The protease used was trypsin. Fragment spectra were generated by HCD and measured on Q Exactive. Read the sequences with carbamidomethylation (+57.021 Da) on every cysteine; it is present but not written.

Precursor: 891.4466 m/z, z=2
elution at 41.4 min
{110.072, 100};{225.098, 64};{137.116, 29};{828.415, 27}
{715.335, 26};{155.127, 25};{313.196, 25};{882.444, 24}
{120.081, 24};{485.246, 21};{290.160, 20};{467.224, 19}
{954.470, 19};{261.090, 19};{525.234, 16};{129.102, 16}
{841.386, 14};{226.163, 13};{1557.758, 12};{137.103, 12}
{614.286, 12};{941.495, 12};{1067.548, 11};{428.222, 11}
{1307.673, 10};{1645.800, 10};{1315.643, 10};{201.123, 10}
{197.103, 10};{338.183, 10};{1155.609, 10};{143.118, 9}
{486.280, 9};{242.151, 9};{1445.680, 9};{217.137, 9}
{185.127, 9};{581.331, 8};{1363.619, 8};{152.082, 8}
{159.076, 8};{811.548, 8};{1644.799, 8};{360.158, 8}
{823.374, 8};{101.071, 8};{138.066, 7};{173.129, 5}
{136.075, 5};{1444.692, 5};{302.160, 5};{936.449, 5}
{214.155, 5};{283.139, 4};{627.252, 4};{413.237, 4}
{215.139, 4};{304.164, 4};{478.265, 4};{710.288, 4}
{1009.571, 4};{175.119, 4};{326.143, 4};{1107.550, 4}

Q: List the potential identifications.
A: {"HSLECTLILTEGDSAK(+8.01)": "high"}

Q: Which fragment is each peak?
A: {"110.072": "imm(H)", "137.116": "y1-H2O", "155.127": "y1", "159.076": "int. SA", "173.129": "int. SL-CO", "197.103": "a2", "201.123": "int. SL", "215.139": "int. TL", "225.098": "b2", "226.163": "y2", "313.196": "y3", "338.183": "b3", "428.222": "y4", "467.224": "b4", "485.246": "y5", "614.286": "y6", "627.252": "b5", "710.288": "b6-H2O", "715.335": "y7", "823.374": "b7-H2O", "828.415": "y8", "841.386": "b7", "882.444": "precursor-H2O++", "936.449": "b8-H2O", "941.495": "y9", "954.470": "b8", "1067.548": "b9", "1315.643": "y12", "1444.692": "y13", "1644.799": "y15", "1645.800": "y15 isotope"}

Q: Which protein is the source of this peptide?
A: DNA topoisomerase 2-beta (TOP2B, Q02880), residues 472 to 487.

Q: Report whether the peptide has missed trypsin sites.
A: No.

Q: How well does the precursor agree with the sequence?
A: Computed m/z 891.4451, giving +1.7 ppm error.

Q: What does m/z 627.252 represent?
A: The peak at m/z 627.252 belongs to b5, i.e. the first 5 residues (HSLEC), charge 1+.